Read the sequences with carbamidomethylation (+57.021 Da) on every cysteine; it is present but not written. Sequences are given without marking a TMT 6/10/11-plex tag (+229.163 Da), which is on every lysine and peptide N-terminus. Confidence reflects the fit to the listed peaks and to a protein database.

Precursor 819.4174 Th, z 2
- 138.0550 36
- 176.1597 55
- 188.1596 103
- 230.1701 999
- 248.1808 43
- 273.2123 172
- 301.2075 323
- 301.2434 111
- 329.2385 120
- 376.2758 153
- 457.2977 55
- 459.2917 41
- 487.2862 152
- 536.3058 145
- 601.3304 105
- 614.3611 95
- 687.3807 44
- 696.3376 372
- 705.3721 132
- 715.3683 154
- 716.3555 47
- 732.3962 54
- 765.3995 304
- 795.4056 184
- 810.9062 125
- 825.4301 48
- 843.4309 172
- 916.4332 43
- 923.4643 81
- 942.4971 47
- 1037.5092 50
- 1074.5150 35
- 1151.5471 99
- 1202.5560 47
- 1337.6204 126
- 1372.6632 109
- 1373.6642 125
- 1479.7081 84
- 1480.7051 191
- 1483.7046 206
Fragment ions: 376.28 y1 +K; 536.31 y2 +C; 696.34 y3 +C; 795.41 y4 +V; 923.46 y5 +Q; 1037.51 y6 +N; 1151.55 y7 +N; 1337.62 y8 +W; 301.21 b1 +A; 487.29 b2 +W; 601.33 b3 +N; 715.37 b4 +N; 843.43 b5 +Q; 942.50 b6 +V; 273.21 a1; 459.29 a2; 687.38 a4; 810.91 precursor-NH3^2+; 230.17 tag ion
Putative peptide: AWNNQVCCK (confidence 0.99)
Elemental formula: C64[13C]8H114N18[15N]2O19S2
Intensity explained: 63%
Bond coverage: 8 of 8
From protein: Host cell factor 1 (HCFC1, P51610)
Neutral mass: 1636.820 Da
Order not fixed by the main ion series: none

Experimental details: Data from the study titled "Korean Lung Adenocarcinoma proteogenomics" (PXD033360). Organism of origin: Homo sapiens. The proteins were cleaved with trypsin. Instrument: Q Exactive (fragmentation by HCD).